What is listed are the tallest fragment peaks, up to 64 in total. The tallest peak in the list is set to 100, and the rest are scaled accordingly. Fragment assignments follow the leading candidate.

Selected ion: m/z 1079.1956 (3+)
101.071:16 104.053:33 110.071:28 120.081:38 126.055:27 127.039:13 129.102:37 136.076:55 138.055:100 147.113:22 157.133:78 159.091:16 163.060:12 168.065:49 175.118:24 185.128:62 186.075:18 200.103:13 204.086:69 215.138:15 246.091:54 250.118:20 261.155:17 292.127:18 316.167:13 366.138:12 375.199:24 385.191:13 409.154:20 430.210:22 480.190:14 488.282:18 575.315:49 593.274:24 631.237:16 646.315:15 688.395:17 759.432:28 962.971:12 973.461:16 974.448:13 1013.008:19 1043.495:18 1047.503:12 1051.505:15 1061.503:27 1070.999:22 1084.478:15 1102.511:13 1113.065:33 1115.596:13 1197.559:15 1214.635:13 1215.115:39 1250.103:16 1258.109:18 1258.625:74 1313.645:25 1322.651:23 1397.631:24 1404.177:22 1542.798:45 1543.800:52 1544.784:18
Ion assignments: y1 147.11, y2 261.16, y3 375.20, y4 488.28, y5 575.32, y6 688.40, y7 759.43, y10 1115.60, y14 1542.80, y17(2+) 962.97, y23(2+) 1258.11, b2 185.13, b3 316.17, b4 430.21, b5 593.27, y1-H2O 129.10, y24-NH3(2+) 1313.65, a2 157.13, internal-SGF 292.13, internal-MNY 409.15, imm. Q 101.07, imm. M 104.05, imm. H 110.07, imm. F 120.08, imm. Y 136.08, y14 M+1 1543.80
Likeliest peptide: AIMNYQSGFSLVMNHPAC(+57.02)VNEIALSLNNK [99%]
Modifications: carbamidomethylation on C18
Calculated monoisotopic mass: 3234.5624 Da
Explained intensity: 45%
Bond coverage: 15 of 28
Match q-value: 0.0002
Source protein: Formin-like protein 1 (Fmnl1, Q9JL26)
Position in protein: 235-263
Taxon: Mus musculus
Stretches of unproven order: A1-I2, S7-V12, M13-H15, P16-V19, N20-I22

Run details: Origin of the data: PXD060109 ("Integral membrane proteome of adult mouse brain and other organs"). Organism: Mus musculus. Conditions of this sample: genotype: wild type; material: spleen; extract: integral membrane fraction (carbonate-extracted); time: adult. Protease for the digest: trypsin.